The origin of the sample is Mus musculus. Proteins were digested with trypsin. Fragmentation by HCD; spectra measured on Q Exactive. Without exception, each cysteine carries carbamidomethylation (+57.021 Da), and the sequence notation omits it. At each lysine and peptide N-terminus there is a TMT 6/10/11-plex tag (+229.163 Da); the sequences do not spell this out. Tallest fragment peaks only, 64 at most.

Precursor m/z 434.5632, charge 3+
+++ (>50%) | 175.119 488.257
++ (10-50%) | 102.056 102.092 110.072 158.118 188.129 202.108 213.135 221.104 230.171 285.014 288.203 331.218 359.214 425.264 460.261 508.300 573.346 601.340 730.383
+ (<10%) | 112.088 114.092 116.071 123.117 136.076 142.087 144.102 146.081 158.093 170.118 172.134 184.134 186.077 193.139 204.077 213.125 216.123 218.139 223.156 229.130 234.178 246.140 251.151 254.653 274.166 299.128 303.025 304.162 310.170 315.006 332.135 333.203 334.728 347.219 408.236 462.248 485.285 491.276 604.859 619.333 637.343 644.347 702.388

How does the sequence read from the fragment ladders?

At charge 3+, a precursor m/z of 434.5632 gives a neutral mass of 1300.668 Da.

The y-ion series, read from the C-terminus, with a start of 19.018 (water plus a proton):
y1 175.119: +156.101 = R
y2 288.203: +113.084 = L/I
y3 425.264: +137.061 = H
Last y ion to MH+: 876.41 = a gap, not read here

b ladder, read from the N-terminal end, beginning with a proton (1.007):
b1 359.214: +358.207 = E with the terminal +229.16
b2 488.257: +129.043 = E
b3 601.340: +113.083 = L/I
b4 730.383: +129.043 = E

From b 730.383, y 425.264 and the neutral mass: 147.04 = M(+15.99)

Spectrum assigned to EEIEM[Oxidation]HLR (calc. 1300.665 Da). Telling L from I takes more than these masses.

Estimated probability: 99%
Ion assignments:
175.119 → y1
288.203 → y2
425.264 → y3
213.135 → y3²⁺
359.214 → b1
488.257 → b2
601.340 → b3
730.383 → b4
158.093 → y1-NH3
408.236 → y3-NH3
508.300 → y4-CH4SO
637.343 → y5-CH4SO
331.218 → a1
460.261 → a2
573.346 → a3
702.388 → a4
223.156 → int(HL-CO)
251.151 → int(HL)
102.056 → imm. E
110.072 → imm. H
112.088 → imm. R-NH3
230.171 → tag ion